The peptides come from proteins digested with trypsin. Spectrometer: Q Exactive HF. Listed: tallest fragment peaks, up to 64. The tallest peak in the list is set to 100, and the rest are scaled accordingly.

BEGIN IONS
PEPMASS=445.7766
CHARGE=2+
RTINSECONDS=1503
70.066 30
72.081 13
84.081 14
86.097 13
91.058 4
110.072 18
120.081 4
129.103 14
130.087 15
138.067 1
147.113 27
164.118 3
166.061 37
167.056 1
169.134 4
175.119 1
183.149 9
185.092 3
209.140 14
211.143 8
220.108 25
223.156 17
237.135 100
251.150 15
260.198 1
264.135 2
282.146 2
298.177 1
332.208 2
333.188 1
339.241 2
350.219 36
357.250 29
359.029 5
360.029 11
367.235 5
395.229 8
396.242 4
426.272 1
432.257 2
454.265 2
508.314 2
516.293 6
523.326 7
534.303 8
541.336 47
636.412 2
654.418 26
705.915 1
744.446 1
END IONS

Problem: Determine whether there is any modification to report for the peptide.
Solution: No, none.

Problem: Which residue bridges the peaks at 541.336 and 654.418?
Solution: Taking the difference yields 113.082, in agreement with leucine or isoleucine (L/I), residue mass 113.084.

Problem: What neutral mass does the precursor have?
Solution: Neutral mass = 2 × (m/z − 1.00728) = 889.539 Da.

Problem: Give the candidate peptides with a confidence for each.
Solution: VHIPSPIK (prob. 99%)

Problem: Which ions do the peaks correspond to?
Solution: 70.07 = immonium P | 72.08 = immonium V | 84.08 = immonium K-NH3 | 86.10 = immonium L/I | 110.07 = immonium H | 129.10 = y1-H2O+ | 130.09 = y1-NH3+ | 147.11 = y1+ | 183.15 = internal-IP-CO | 185.09 = internal-PS | 209.14 = a2+ | 211.14 = internal-IP | 223.16 = internal-HI-CO | 237.14 = b2+ | 251.15 = internal-HI | 260.20 = y2+ | 264.14 = internal-PSP-H2O | 282.15 = internal-PSP | 298.18 = internal-IPS | 332.21 = b3-H2O+ | 339.24 = y3-H2O+ | 350.22 = b3+ | 357.25 = y3+ | 395.23 = internal-IPSP | 396.24 = y7++ | 426.27 = y4-H2O+ | 516.29 = b5-H2O+ | 523.33 = y5-H2O+ | 534.30 = b5+ | 541.34 = y5+ | 636.41 = y6-H2O+ | 654.42 = y6+ | 744.45 = b7+

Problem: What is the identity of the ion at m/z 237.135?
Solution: The ion observed at m/z 237.135 is b2+. It represents the first 2 residues (VH), charge 1+.

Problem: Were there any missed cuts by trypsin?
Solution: No missed cleavages.

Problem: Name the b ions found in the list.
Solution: b2, b3, b5 and b7.